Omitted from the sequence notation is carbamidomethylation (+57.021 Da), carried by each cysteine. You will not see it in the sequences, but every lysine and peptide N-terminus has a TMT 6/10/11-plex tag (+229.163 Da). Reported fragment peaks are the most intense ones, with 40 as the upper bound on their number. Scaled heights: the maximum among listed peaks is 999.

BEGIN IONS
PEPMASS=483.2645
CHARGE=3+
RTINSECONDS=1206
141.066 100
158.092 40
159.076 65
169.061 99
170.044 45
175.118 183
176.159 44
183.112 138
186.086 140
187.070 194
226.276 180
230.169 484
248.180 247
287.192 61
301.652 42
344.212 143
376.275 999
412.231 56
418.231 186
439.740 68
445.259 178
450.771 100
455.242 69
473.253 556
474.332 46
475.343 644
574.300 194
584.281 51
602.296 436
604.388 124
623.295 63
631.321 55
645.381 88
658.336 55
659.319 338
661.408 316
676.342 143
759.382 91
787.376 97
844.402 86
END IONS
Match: GGEEGQGEVK (almost certain)
Elemental formula: C55[13C]8H104N14[15N]2O22 | Theoretical neutral mass: 1446.7720 Da | Mass error: -0.2 ppm | Share of listed intensity explained: 75% | Protein match: Cerebellar degeneration-related protein 2-like (CDR2L, Q86X02) | Residues: 403-412 | Taxon: Homo sapiens
Labelled peaks: y1 (376.275), y2 (475.343), b3 (473.253), tag ion (230.169), b4 (602.296), b5 (659.319), y4 (661.408), a4 (574.300), internal GE (187.070), a3 (445.259), b2 (344.212), internal GQ (186.086), y3 (604.388), internal GE-H2O (169.061), b6 (787.376), a6 (759.382), b7 (844.402), b3-H2O (455.242), internal GE-CO (159.076), b1 (287.192), a5 (631.321), b4-H2O (584.281), internal GQ-CO (158.092)

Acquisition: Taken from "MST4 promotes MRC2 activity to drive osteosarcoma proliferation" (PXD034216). The sample material stems from Homo sapiens. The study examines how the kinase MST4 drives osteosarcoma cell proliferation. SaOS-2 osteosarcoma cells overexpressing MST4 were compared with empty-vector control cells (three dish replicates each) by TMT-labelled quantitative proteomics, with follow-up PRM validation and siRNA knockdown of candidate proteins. Protease used: trypsin. Which instrument and fragmentation? Orbitrap Fusion and HCD.